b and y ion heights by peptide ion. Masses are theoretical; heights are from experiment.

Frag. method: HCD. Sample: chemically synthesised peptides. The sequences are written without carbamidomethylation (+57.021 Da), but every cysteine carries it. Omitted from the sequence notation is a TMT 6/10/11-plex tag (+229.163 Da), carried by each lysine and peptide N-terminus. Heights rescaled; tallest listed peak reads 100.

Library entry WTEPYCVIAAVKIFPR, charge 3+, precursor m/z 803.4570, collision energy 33
-----
[175.119,18] y(1)
[272.172,28] y(2)
[416.250,40] b(1)
[419.240,21] y(3)
[494.829,7] y(6)^2
[517.297,19] b(2)
[530.347,9] y(7)^2
[532.324,16] y(4)
[565.866,26] y(8)^2
[622.408,28] y(9)^2
[646.340,100] b(3)
[671.942,7] y(10)^2
[751.958,14] y(11)^2
[882.016,85] y(13)^2
[889.582,16] y(5)
[906.456,35] b(5)
[939.023,20] b(12)^2
[946.537,21] y(14)^2
[988.651,24] y(6)
[995.565,22] b(13)^2
[997.061,35] y(15)^2
[1059.688,24] y(7)
[1066.487,16] b(6)
[1069.100,20] b(14)^2
[1130.725,49] y(8)
[1165.555,18] b(7)
[1243.809,25] y(9)
-----

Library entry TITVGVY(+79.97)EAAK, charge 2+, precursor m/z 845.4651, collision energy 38
-----
[331.218,100] b(1)
[376.276,83] y(1)
[444.302,75] b(2)
[447.313,47] y(2)
[518.350,47] y(3)
[545.350,94] b(3)
[644.418,48] b(4)
[647.393,18] y(4)
[701.440,41] b(5)
[800.508,25] b(6)
[890.422,24] y(5)
[989.491,9] y(6)
[1043.538,5] b(7)
[1046.512,56] y(7)
[1145.581,15] y(8)
[1172.580,10] b(8)
[1243.617,7] b(9)
[1246.628,18] y(9)
[1314.654,5] b(10)
[1359.712,5] y(10)
-----

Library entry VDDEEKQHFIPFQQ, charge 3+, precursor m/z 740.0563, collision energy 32
-----
[147.076,15] y(1)
[275.135,19] y(2)
[329.239,2] b(1)
[422.203,5] y(3)
[444.266,6] b(2)
[519.256,68] y(4)
[559.292,10] b(3)
[587.821,5] b(6)^2
[632.340,5] y(5)
[651.851,23] b(7)^2
[688.335,2] b(4)
[720.380,56] b(8)^2
[779.409,3] y(6)
[793.914,99] b(9)^2
[817.378,2] b(5)
[850.456,100] b(10)^2
[898.983,2] b(11)^2
[972.517,8] b(12)^2
[1036.546,4] b(13)^2
-----

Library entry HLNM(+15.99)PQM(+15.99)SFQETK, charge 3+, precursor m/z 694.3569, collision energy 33
-----
[239.165,3] y(2)^2
[297.682,30] b(3)^2
[367.229,20] b(1)
[367.716,5] y(4)^2
[371.199,81] b(4)^2
[376.276,45] y(1)
[419.726,14] b(5)^2
[441.250,2] y(5)^2
[477.323,92] y(2)
[480.313,22] b(2)
[483.755,86] b(6)^2
[484.766,11] y(6)^2
[557.273,50] b(7)^2
[558.284,9] y(7)^2
[594.356,49] b(3)
[600.789,19] b(8)^2
[606.366,100] y(3)
[622.313,2] y(8)^2
[670.840,30] y(9)^2
[674.323,6] b(9)^2
[734.425,91] y(4)
[738.352,7] b(10)^2
[741.392,98] b(4)
[744.357,1] y(10)^2
[802.874,2] b(11)^2
[881.493,38] y(5)
[966.503,15] b(6)
[968.525,44] y(6)
[1113.538,3] b(7)
[1115.560,12] y(7)
[1200.570,1] b(8)
[1243.619,1] y(8)
[1340.672,1] y(9)
[1347.639,2] b(9)
-----

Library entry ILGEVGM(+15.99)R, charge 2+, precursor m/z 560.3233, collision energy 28
-----
[175.119,51] y(1)
[322.154,1] y(2)
[343.254,67] b(1)
[456.338,31] b(2)
[478.244,15] y(4)
[513.360,16] b(3)
[642.402,100] b(4)
[664.308,12] y(6)
[741.471,38] b(5)
[777.392,21] y(7)
[798.492,52] b(6)
[945.528,9] b(7)
-----